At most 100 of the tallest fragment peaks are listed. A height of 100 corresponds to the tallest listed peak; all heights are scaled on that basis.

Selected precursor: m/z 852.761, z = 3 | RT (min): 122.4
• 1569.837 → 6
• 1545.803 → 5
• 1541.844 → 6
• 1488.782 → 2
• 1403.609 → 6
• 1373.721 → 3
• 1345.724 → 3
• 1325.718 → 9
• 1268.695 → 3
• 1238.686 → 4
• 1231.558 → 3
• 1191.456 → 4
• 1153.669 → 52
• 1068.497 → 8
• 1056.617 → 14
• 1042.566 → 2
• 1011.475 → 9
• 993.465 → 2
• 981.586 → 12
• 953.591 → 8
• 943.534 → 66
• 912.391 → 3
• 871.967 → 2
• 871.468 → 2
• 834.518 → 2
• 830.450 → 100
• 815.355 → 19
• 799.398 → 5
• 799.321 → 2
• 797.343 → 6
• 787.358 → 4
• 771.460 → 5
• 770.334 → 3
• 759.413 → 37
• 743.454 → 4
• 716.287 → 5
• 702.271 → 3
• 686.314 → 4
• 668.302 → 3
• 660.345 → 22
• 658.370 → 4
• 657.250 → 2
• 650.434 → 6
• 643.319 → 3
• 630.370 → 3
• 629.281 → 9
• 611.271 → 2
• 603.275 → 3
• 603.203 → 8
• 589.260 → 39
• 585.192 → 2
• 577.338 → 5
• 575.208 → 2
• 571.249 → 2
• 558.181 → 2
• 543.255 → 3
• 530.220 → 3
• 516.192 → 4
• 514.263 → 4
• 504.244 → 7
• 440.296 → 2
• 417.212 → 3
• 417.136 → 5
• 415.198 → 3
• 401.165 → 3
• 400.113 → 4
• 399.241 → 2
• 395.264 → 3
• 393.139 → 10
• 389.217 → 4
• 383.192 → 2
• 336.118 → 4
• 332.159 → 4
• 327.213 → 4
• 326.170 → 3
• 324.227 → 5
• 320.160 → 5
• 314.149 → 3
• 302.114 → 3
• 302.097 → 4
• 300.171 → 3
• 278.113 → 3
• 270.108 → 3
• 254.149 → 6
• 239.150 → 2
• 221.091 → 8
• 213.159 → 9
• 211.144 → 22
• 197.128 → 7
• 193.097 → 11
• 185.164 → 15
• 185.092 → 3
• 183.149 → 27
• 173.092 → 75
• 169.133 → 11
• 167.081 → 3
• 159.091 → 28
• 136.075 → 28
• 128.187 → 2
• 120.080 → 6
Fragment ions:
  173.092 y2
  320.160 y3
  504.244 y5
  660.345 y6
  759.413 y7
  830.450 y8
  943.534 y9
  1056.617 y10
  1153.669 y11
  577.338 y11^2
  1268.695 y12
  1325.718 y13
  1488.782 y14
  1545.803 y15
  871.468 y17^2
  213.159 b2
  399.241 b3
  514.263 b4
  686.314 b6
  815.355 b7
  1011.475 b9
  1068.497 b10
  1231.558 b11
  1403.609 b13
  643.319 y6-NH3
  668.302 b6-H2O
  797.343 b7-H2O
  993.465 b9-H2O
  185.164 a2
  787.358 a7
  167.081 int. PS-H2O
  169.133 int. PV-CO
  183.149 int. PL-CO
  185.092 int. PS
  193.097 int. GY-CO
  197.128 int. PV
  211.144 int. PL
  221.091 int. GY
  254.149 int. PVG
  270.108 int. GDP
  278.113 int. GYG
  300.171 int. LW
  302.097 int. DGE
  302.114 int. WD
  314.149 int. PSF-H2O
  324.227 int. PLI
  326.170 int. EPV
  327.213 int. AVR
  332.159 int. PSF
  336.118 int. YGD
  383.192 int. GEPV
  393.139 int. GYGD
  395.264 int. PLIA
  415.198 int. LWD
  417.136 int. WDD
  417.212 int. PVGY
  440.296 int. IAVR
  530.220 int. LWDD
  589.260 int. PVGYGD
  650.434 int. PLIAVR
  120.080 immonium F
  136.075 immonium Y
  159.091 immonium W
  871.967 y17^2 isotope
Best candidate: VLWDDGEPVGYGDPLIAVRPSFPG (0.99)
Modifications: none | Molecular formula: C119H174N28O35 | Calculated monoisotopic mass: 2555.2696 Da | Explained intensity: 84% | Bond coverage: 18 of 23 | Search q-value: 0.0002 | Species: Marchantia polymorpha | Cleavage: one end was not made by the enzyme

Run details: The sample material stems from Marchantia polymorpha. Digestion enzyme: trypsin. Instrument: Orbitrap Exploris 480 (fragmentation by HCD).